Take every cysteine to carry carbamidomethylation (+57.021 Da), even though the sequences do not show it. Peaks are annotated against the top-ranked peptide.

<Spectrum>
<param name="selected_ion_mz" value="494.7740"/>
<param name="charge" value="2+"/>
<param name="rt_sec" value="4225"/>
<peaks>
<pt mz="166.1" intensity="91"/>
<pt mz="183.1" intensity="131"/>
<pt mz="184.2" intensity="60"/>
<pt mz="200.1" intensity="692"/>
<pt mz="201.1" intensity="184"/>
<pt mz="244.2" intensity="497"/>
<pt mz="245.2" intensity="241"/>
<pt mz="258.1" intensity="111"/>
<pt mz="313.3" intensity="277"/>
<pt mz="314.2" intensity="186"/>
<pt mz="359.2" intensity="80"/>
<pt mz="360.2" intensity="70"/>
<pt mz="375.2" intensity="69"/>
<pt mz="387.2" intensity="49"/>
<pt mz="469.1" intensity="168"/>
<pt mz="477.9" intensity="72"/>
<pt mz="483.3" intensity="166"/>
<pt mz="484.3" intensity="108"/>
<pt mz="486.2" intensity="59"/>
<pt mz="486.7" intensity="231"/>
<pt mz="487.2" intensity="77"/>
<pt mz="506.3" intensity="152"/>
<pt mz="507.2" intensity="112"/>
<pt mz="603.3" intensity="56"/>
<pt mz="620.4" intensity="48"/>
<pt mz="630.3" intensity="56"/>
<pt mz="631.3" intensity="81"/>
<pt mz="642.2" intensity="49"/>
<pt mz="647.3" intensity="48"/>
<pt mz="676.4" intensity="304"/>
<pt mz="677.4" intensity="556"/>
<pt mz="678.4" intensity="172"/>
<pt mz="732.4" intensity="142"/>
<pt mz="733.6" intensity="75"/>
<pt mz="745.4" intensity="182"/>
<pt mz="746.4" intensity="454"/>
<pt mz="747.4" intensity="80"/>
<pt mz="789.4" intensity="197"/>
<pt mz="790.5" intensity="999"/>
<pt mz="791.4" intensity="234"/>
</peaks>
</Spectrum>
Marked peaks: b2-NH3 183.1; b2 200.1; y2 244.2; b3 313.3; y3 359.2; b5 483.3; y4 506.3; b6 630.3; y6 676.4; b7 745.4; y7 789.4
Best hit: AQIGIFDPK, almost certain, 99%
PTMs: none
Elemental formula: C46H73N11O13
Monoisotopic mass: 987.5389 Da
Precursor error: -5.5 ppm
Intensity explained: 36%
Bonds covered: 5 of 8
Protein: UDP-glucose 6-dehydrogenase (AB1Y20_001704, A0AB34K8I3)

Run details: The biological source of the sample is Prymnesium parvum. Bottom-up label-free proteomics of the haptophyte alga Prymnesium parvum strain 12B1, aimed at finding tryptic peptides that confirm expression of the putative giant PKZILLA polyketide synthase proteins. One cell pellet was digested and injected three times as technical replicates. Experimental condition: strain: 12B1; material: lyophilized cell pellet; extract: tryptic peptides (urea/SDS lysate). Protein digestion was performed with trypsin. Spectra from Orbitrap Fusion, fragmentation method CID. Expect fragment mass errors of up to 0.5 m/z.